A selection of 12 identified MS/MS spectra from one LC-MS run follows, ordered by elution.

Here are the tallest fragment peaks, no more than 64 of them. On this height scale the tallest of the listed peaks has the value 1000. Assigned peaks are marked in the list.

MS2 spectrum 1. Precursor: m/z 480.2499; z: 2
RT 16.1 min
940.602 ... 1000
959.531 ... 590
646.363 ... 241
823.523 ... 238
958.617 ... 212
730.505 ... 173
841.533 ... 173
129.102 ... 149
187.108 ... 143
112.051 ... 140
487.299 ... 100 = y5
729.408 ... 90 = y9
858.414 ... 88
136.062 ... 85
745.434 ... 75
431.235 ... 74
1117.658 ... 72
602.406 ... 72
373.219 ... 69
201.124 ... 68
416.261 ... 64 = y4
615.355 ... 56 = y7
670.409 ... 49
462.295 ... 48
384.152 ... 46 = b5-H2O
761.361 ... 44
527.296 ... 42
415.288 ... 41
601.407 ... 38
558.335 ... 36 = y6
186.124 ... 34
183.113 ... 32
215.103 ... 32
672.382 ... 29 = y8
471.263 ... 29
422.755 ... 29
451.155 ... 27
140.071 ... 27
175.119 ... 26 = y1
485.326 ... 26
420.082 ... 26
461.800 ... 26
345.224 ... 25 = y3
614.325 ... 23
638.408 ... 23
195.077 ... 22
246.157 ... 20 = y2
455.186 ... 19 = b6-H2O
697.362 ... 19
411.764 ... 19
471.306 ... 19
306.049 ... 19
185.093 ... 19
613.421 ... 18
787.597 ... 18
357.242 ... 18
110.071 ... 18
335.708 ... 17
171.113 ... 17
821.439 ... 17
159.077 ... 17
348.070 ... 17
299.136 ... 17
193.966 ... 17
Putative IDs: {"ETGGGAAAVAR": 0.90}
Theoretical neutral mass: 958.4832 Da
Organism: Homo sapiens
Measured neutral mass: 958.485 Da

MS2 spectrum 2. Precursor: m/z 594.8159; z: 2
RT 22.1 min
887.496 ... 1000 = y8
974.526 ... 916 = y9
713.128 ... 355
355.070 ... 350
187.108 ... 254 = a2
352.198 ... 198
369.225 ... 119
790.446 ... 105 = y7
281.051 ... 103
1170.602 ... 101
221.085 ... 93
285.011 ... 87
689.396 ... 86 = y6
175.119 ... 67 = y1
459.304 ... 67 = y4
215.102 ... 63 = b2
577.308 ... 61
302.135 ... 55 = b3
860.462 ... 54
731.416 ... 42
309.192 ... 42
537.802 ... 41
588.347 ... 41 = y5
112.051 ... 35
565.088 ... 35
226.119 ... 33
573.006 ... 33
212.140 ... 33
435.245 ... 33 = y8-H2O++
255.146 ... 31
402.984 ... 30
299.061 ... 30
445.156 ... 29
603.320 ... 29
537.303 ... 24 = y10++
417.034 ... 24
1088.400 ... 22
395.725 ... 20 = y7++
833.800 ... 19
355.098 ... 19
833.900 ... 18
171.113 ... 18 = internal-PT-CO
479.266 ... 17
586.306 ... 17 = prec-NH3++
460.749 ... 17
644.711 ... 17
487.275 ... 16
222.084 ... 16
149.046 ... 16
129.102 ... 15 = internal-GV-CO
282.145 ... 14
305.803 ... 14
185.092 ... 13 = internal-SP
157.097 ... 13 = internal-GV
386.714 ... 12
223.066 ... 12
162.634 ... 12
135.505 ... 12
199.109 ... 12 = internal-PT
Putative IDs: {"DVSPTTEGVKR": 0.99}
Theoretical neutral mass: 1187.6146 Da
Organism: Homo sapiens
Measured neutral mass: 1187.617 Da

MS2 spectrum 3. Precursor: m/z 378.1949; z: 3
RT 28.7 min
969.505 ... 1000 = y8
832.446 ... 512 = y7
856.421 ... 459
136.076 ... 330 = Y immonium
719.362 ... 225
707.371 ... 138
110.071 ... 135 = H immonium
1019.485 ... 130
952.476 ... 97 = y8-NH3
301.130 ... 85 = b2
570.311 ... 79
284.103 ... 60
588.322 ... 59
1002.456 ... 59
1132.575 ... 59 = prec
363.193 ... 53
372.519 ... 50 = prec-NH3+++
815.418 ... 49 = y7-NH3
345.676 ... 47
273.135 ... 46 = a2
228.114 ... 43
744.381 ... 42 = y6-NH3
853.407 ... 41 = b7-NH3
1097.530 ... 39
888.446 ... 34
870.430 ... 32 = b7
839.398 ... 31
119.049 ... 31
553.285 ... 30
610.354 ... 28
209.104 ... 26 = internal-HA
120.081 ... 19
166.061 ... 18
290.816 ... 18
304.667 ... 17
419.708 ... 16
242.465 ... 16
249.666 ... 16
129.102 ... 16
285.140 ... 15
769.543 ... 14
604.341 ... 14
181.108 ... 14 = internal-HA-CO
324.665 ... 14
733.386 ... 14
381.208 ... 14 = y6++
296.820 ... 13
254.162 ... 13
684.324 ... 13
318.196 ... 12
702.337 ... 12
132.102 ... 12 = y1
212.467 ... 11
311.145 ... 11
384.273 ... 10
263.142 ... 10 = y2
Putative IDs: {"YHAARRDML": 0.99}
Theoretical neutral mass: 1131.5607 Da
Organism: Homo sapiens
Measured neutral mass: 1131.563 Da

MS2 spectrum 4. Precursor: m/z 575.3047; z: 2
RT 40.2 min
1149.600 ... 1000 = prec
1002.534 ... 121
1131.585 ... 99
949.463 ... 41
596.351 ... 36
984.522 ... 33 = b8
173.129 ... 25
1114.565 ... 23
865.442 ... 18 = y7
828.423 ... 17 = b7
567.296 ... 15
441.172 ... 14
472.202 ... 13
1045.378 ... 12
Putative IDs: {"QRLETAERF": 0.90}
Theoretical neutral mass: 1148.5938 Da
Organism: Homo sapiens
Measured neutral mass: 1148.595 Da

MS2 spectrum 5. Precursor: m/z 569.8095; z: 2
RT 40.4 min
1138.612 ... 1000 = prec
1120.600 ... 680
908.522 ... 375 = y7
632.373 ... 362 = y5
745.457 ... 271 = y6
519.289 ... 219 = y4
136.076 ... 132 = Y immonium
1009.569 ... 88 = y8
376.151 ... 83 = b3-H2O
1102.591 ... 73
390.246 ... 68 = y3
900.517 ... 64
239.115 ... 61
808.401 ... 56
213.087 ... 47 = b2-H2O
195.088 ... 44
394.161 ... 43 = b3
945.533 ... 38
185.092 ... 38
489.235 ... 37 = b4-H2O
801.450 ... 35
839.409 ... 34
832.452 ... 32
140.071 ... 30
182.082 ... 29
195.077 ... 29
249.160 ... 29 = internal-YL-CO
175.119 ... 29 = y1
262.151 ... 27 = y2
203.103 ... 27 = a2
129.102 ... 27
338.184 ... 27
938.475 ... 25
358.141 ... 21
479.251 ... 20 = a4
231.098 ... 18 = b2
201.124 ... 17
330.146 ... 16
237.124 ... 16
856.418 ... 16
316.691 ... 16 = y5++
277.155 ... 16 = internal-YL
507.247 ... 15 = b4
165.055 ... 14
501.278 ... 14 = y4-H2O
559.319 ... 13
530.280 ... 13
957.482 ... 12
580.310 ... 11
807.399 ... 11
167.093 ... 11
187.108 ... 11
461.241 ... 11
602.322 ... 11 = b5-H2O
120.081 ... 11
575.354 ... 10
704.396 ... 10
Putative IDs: {"ETYLLEKSR": 0.99}
Theoretical neutral mass: 1137.6030 Da
Measured neutral mass: 1137.604 Da

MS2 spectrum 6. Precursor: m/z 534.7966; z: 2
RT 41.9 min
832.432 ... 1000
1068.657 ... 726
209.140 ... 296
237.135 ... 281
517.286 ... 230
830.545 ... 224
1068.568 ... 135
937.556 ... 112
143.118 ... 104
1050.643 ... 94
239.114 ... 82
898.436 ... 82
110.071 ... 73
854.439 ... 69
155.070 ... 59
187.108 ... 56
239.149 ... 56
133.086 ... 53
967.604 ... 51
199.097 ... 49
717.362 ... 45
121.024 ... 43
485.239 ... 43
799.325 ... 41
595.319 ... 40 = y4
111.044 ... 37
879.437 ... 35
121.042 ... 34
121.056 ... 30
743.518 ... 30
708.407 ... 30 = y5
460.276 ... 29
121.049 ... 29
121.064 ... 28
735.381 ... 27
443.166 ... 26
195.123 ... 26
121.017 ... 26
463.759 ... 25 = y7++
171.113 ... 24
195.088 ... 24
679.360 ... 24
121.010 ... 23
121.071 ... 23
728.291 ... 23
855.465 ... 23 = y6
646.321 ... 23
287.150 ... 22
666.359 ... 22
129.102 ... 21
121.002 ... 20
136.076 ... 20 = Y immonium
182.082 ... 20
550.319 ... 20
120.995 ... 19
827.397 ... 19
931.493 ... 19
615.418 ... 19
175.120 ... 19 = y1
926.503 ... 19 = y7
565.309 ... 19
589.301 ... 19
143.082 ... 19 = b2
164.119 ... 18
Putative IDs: {"AAAFIYEKR": 0.90}
Theoretical neutral mass: 1067.5764 Da
Organism: Homo sapiens
Measured neutral mass: 1067.579 Da

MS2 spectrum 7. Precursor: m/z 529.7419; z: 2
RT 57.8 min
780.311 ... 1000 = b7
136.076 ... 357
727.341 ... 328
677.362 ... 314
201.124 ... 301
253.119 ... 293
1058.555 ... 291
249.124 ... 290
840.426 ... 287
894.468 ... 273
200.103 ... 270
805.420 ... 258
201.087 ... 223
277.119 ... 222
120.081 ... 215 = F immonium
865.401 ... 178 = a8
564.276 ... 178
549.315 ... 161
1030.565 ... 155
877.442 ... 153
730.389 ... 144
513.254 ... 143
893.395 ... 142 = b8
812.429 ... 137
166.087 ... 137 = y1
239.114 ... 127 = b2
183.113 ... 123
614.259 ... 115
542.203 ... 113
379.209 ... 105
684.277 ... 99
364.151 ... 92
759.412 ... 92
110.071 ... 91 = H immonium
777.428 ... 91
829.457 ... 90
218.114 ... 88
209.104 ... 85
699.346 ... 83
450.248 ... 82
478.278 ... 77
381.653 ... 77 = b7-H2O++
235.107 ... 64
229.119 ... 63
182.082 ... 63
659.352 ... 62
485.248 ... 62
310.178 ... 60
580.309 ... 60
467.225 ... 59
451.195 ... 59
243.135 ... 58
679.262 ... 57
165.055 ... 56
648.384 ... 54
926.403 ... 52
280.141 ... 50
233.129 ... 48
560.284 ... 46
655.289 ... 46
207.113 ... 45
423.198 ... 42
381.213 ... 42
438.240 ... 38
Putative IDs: {"THSAHMDIF": 0.90}
Theoretical neutral mass: 1057.4651 Da
Organism: Homo sapiens
Measured neutral mass: 1057.469 Da

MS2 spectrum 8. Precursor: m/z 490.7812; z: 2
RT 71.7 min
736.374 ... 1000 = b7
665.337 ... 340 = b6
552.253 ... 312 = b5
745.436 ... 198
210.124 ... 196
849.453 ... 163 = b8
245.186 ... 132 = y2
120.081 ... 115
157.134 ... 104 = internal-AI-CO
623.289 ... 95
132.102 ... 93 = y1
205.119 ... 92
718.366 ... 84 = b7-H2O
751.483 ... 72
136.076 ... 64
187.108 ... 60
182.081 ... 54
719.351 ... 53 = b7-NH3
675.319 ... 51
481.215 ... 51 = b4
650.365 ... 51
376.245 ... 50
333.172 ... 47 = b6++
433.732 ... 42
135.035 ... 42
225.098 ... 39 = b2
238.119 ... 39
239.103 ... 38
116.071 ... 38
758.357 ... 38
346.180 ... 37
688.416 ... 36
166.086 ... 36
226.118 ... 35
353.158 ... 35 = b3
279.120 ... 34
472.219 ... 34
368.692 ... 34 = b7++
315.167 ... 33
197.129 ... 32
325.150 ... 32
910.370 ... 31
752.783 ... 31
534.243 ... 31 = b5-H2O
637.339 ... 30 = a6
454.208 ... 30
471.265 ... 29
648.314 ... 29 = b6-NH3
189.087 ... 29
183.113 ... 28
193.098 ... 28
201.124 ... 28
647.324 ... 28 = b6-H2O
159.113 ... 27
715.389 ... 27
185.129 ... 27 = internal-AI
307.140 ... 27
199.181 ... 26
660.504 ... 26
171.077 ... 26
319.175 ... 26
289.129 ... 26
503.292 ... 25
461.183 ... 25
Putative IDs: {"SHQQAIALL": 0.99}
Theoretical neutral mass: 979.5451 Da
Organism: Homo sapiens
Measured neutral mass: 979.548 Da

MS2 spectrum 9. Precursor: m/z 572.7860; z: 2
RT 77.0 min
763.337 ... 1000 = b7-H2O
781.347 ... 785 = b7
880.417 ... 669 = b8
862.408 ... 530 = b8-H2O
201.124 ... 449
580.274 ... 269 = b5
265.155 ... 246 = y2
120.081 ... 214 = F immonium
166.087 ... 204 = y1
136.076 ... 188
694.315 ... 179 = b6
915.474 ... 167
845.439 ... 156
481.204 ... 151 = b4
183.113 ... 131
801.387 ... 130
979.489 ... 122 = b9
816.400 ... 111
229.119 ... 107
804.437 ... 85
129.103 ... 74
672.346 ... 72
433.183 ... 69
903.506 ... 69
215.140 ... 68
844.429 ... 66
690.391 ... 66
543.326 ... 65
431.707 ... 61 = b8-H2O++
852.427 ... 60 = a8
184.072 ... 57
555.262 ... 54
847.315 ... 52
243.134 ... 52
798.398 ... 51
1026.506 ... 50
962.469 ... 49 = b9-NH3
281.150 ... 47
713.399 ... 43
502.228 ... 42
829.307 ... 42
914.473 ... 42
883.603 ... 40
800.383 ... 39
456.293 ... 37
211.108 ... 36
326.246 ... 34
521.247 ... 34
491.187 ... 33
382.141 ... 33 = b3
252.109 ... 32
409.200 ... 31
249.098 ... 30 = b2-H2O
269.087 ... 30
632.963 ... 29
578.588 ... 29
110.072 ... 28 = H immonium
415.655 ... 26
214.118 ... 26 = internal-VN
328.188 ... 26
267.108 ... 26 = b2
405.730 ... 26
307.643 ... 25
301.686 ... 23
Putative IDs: {"HEDVVNSVVF": 0.99}
Theoretical neutral mass: 1143.5560 Da
Organism: Homo sapiens
Measured neutral mass: 1143.557 Da
Probable second peptide in the scan: EIVNFSPIAR/2 at m/z 573.32, with 243.134 [b2], 456.293 [y4], 543.326 [y5], 690.391 [y6], 804.437 [y7], 903.506 [y8]

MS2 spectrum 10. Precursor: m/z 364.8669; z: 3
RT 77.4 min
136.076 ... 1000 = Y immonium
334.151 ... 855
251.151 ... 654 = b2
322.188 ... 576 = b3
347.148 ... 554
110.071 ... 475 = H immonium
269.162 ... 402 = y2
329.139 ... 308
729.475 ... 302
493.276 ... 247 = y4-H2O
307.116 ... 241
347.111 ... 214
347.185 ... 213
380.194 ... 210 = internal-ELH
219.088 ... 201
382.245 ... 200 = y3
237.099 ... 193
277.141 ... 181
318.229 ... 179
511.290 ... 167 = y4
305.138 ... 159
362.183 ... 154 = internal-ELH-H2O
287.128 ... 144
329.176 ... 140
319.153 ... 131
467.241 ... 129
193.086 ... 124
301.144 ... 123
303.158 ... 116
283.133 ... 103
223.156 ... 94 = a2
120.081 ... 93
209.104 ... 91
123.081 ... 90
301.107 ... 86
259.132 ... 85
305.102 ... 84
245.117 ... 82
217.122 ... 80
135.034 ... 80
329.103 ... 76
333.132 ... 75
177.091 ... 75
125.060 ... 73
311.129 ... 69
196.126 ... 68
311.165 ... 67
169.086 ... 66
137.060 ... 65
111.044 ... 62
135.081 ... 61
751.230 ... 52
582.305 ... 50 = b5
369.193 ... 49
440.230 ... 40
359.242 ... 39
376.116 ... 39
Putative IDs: {"LHAPYELHL": 0.99}
Theoretical neutral mass: 1091.5764 Da
Organism: Homo sapiens
Measured neutral mass: 1091.579 Da

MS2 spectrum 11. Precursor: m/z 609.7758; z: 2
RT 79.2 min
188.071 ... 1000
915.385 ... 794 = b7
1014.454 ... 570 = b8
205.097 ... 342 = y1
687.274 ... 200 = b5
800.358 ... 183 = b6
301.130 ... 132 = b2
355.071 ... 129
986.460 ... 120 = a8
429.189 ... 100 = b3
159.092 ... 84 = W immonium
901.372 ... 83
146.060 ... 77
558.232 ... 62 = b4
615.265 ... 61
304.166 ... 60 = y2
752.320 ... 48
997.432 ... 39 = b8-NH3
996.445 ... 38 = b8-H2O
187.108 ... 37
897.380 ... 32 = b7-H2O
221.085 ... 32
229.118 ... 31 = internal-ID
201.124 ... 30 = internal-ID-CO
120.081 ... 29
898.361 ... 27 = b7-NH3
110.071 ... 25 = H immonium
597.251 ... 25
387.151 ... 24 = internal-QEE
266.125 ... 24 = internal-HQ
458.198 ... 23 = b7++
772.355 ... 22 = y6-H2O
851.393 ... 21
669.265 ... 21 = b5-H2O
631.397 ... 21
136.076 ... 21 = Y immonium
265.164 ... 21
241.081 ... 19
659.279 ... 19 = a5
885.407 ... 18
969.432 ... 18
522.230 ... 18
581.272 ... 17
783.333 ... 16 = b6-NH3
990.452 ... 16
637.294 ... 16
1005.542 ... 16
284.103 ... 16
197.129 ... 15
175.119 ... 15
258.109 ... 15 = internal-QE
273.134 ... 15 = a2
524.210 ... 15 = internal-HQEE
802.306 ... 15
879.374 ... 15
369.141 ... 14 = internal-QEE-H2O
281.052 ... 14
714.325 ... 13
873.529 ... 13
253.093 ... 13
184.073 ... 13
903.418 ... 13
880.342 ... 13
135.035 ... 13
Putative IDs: {"YHQEEIDVW": 0.99}
Theoretical neutral mass: 1217.5353 Da
Organism: Homo sapiens
Measured neutral mass: 1217.537 Da

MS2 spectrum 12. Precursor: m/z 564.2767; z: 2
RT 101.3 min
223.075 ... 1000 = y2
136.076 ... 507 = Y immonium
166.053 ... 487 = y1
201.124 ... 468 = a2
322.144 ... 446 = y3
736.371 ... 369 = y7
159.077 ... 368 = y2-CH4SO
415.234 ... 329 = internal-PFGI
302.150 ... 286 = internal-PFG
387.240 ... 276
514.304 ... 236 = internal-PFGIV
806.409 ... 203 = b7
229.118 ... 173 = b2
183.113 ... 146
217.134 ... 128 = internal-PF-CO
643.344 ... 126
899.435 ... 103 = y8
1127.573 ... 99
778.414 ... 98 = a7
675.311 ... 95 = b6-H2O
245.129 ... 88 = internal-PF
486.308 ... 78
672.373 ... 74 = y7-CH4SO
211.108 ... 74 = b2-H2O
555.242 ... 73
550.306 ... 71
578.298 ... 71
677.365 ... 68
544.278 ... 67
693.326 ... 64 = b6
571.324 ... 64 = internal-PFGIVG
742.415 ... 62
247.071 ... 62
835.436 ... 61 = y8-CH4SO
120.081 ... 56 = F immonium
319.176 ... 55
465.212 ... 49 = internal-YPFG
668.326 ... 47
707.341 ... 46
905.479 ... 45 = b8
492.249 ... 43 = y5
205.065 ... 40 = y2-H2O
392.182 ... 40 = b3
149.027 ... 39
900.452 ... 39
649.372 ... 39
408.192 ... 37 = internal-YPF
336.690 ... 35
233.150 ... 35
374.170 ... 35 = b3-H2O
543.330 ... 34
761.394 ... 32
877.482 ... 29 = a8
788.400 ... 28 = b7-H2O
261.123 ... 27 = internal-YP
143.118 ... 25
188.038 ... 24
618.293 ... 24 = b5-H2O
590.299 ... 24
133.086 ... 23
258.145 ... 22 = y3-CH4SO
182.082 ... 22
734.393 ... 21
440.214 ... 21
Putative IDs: {"EVYPFGIVGM[Oxidation]": 0.99}
Theoretical neutral mass: 1126.5369 Da
Organism: Homo sapiens
Measured neutral mass: 1126.539 Da

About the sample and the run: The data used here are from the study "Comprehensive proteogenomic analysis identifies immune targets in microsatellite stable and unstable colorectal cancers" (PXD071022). Source organism: Homo sapiens. Recorded for this sample: material: primary tumor tissue (colon); clinical group: colorectal adenocarcinoma; extract: HLA class I peptides (W6/32 immunoprecipitation). The peptides were measured without protease digestion. The instrument used was Orbitrap Ascend.